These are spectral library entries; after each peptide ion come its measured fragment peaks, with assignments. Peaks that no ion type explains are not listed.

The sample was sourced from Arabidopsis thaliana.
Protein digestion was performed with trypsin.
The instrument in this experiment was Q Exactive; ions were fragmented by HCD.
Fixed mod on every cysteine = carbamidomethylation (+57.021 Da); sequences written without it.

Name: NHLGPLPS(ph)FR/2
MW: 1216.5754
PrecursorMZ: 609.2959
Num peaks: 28
175.12 25 y1
223.16 10 internal HL-CO
224.11 34 a2
235.08 150 b2-NH3
251.15 21 internal HL
252.11 523 b2
322.19 56 y2
347.18 29 b3-H2O
348.17 42 b3-NH3
365.19 236 b3
405.19 26 b4-NH3
422.21 86 b4
488.26 98 y4-H3PO4
503.29 60 y9-H3PO4++
560.31 999 parent-H3PO4++
586.24 23 y4
600.29 15 parent-H2O++
600.78 44 parent-NH3++
604.36 14 a6
615.33 14 b6-NH3
632.35 45 b6
698.40 129 y6-H3PO4
755.42 433 y7-H3PO4
796.37 34 y6
798.43 21 b8-H3PO4
853.39 96 y7
868.50 280 y8-H3PO4
966.48 45 y8
How sure: high, 99%

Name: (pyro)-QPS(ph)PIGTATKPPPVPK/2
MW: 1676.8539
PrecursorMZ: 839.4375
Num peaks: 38
191.08 55 b2-H2O
226.15 112 y2-H2O
244.17 801 y2
375.17 185 b4-H3PO4
376.09 33 b3
391.23 101 internal PPPV
440.29 49 y4
488.25 80 b5-H3PO4
537.34 123 y5
545.27 42 b6-H3PO4
546.83 41 y11++
558.23 228 a5
586.23 166 b5
634.39 646 y6
642.89 32 y13-H2O++
643.25 49 b6
646.32 32 b7-H3PO4
651.89 280 y13++
686.40 38 y14-H3PO4++
726.29 49 b7-H2O
744.30 67 b7
762.49 70 y7
790.45 999 parent-H3PO4++
797.33 63 b8-H2O
818.40 47 b9-H3PO4
830.43 305 parent-H2O++
863.54 78 y8
916.38 25 b9
934.57 164 y9
946.50 27 b10-H3PO4
1026.47 47 b10-H2O
1035.62 103 y10
1074.63 70 y11-H2O
1092.64 509 y11
1141.53 26 b11
1336.73 116 b14-H3PO4
1416.69 59 b14-H2O
1434.71 182 b14
How sure: high, 99%

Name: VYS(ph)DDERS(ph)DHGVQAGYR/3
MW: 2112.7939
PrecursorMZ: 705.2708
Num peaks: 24
175.12 30 y1
235.14 80 a2
263.14 46 b2
444.23 33 y8++
466.24 29 y4
585.24 139 y10++
594.30 60 y5
662.24 18 b11-H3PO4++
663.29 22 y11++
672.61 999 parent-H3PO4+++
678.83 29 y12-H3PO4++
693.37 27 y6
699.27 16 parent-H2O+++
699.60 45 parent-NH3+++
719.31 17 y12-NH3++
727.81 18 y12++
750.39 88 y7
785.32 35 y13++
793.85 28 y14-H3PO4++
842.85 35 y14++
877.35 84 y15-H3PO4++
887.45 41 y8
926.34 25 y15++
958.88 45 y16-H3PO4++
How sure: high, 99%

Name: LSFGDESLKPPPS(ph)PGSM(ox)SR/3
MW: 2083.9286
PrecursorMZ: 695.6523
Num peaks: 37
173.13 335 a2
175.12 113 y1
201.12 378 b2
262.15 97 y2
320.13 133 internal FGD
325.65 154 y6++
330.18 193 b3-H2O
449.17 98 y8-NH3++
505.74 448 y10-H3PO4++
506.20 169 y9++
520.24 104 b5
554.73 999 y10++
618.78 390 y11++
628.94 285 y17+++
631.27 107 b6-H2O
649.28 101 b6
650.29 407 y6
662.99 239 parent-H3PO4+++
689.65 95 parent-H2O+++
689.98 224 parent-H2O+++ isotope
718.83 289 y13++
734.37 149 y14-H3PO4++
774.35 158 y14-H2O++
783.36 139 y14++
816.37 111 y8-H3PO4
820.40 270 y16-H3PO4++
820.89 349 y16-H3PO4++ isotope
831.40 153 b8-H2O
840.87 217 y15++
849.41 129 b8
869.38 629 y16++
893.93 180 y17-H3PO4++
937.44 164 y18-H3PO4++
942.91 304 y17++
986.44 176 y18++
1010.47 376 y10-H3PO4
1108.45 585 y10
How sure: high, 99%